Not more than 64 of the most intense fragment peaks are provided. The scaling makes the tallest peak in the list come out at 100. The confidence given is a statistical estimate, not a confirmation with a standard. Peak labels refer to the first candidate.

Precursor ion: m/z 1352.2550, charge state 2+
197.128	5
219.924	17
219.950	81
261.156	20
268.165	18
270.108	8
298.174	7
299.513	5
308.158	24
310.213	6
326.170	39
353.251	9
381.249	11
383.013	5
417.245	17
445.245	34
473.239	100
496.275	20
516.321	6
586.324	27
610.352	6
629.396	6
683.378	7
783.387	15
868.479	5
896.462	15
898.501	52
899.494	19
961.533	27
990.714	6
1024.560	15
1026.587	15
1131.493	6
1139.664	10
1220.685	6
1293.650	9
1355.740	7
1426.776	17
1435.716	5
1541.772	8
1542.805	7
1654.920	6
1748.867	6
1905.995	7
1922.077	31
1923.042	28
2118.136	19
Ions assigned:
mz,ion
261.156,y_2 +NK
417.245,y_4 +GV
516.321,y_5 +V
629.396,y_6 +L
898.501,y_9 +PGD
1026.587,y_10 +K
1139.664,y_11 +L
1355.740,y_13 +SE
1426.776,y_14 +A
1654.920,y_16 +ID
1922.077,y_19 +PGL
961.533,y_19^2
326.170,b_3 +(pyro)-QTI
473.239,b_4 +F
586.324,b_5 +L
683.378,b_6 +P
308.158,b_3-H2O
298.174,a_3
445.245,a_4
197.128,int PV
268.165,int PGL
270.108,int PGD
310.213,int LPV
381.249,int PGLI
496.275,int PGLID
Peptide matches:
1. (pyro)-QTIFLPVPGLIDASELKPGDLVGVNK: 0.99
Formula: C125H203N29O37
Monoisotopic mass: 2702.4895 Da
Precursor error: +2.2 ppm
Intensity explained: 63%
Cleavages seen: 15 of 25
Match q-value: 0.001
Protein: 26S protease regulatory subunit 6A, putative (PF3D7_1130400, Q8II60)
Protein's organism: Plasmodium falciparum
Residues the ladder does not order: Q1-I3, P8-L10, I11-D12, S14-E15, P18-D20, G23-V24, N25-K26

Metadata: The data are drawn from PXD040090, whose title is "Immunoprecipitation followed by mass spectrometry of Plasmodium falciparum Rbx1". This one is from Plasmodium falciparum 3D7. Interaction partners of the Plasmodium falciparum RING-box protein Rbx1 were identified by Myc-Trap immunoprecipitation from parasites episomally expressing myc-tagged PfRbx1. Wild type D10 parasites processed the same way served as the control, with three experiments each. Sample conditions: genotype: episomal PfRbx1-myc expression; treatment: Myc-Trap immunoprecipitation; extract: anti-Myc immunoprecipitate eluate. Peptides were produced with trypsin as the protease. Fragmentation: HCD; instrument: Q Exactive HF.